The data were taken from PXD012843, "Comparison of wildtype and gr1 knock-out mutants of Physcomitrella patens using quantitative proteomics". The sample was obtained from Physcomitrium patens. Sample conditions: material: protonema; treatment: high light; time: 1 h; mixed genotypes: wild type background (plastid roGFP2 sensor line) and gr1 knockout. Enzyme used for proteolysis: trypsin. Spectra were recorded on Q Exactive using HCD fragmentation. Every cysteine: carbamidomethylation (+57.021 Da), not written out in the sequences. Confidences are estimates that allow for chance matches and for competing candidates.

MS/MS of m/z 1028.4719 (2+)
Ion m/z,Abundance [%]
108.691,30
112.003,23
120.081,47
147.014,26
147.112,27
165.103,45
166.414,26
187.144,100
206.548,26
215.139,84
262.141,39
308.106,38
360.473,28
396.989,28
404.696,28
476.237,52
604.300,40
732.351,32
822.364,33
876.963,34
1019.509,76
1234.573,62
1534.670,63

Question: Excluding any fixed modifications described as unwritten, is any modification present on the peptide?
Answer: No, none to report.

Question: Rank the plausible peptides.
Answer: {"TLFCGDQSQSSLQQDVDK": "99%"}

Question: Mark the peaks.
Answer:
ion	m/z
Imm-F	120.081
y1	147.112
a2	187.144
b2	215.139
y2	262.141
internal FC	308.106
y4	476.237
y5	604.300
y6	732.351
y9	1019.509
y11	1234.573
y14	1534.670

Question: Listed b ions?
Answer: b2.

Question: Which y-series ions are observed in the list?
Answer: y1, y2, y4, y5, y6, y9, y11 and y14.

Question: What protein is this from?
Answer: Beta-fructofuranosidase (LOC112283601, A0A2K1KFF0), residues 507 to 524.

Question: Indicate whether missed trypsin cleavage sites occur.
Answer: No site was missed.